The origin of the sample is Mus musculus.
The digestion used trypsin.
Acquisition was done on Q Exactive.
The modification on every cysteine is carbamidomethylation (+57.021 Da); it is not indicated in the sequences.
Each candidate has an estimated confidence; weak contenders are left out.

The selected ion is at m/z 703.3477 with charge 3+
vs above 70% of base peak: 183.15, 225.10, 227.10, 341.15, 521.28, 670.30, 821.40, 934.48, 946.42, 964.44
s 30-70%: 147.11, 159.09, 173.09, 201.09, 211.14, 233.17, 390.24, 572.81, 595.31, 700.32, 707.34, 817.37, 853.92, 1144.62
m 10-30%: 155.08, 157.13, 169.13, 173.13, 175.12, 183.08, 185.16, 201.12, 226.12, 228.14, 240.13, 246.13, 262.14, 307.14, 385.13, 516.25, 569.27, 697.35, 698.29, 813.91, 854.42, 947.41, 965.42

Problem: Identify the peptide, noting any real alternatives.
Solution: EATEKEFEPLLNWMKDK - 0.90

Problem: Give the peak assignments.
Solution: y1 147.11 | imm(W) 159.09 | a2 173.09 | b2-18 183.08 | int PL-28 183.15 | b2 201.09 | int PL 211.14 | int EP 227.10 | int LN 228.14 | y2 262.14 | y3 390.24 | y4 521.28 | y9^2 572.81 | b6-18 670.30 | precursor-18^3 697.35 | b7-18 817.37 | y6 821.40 | y7 934.48 | b8-18 946.42 | b8-17 947.41 | b8 964.44 | y9 1144.62

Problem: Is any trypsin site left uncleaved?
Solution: 2, after K5 and K15.

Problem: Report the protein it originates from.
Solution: Endoplasmin (Hsp90b1, P08113), residues 609 to 625.